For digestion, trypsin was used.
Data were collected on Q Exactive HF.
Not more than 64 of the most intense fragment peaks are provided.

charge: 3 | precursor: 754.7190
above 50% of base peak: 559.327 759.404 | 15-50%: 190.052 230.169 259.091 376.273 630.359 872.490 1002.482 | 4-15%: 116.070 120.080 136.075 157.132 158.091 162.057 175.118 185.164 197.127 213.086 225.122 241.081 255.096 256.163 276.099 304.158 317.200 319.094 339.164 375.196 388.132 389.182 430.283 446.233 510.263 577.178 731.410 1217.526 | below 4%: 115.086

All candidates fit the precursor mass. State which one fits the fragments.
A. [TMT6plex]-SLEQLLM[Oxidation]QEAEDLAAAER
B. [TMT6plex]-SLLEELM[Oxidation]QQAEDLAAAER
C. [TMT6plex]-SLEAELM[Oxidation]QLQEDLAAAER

Best fit: C
b and y ions matched in the spectrum: 8 for A, 7 for B and 11 for C.

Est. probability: 99%
Ions assigned:
175.118: y1
304.158: y2
375.196: y3
446.233: y4
1002.482: y9
317.200: b1
430.283: b2
559.327: b3
630.359: b4
759.404: b5
872.490: b6
158.091: y1-NH3
731.410: a5
256.163: internal LAA
276.099: internal M[Oxidation]Q
389.182: internal LM[Oxidation]Q
230.169: tag ion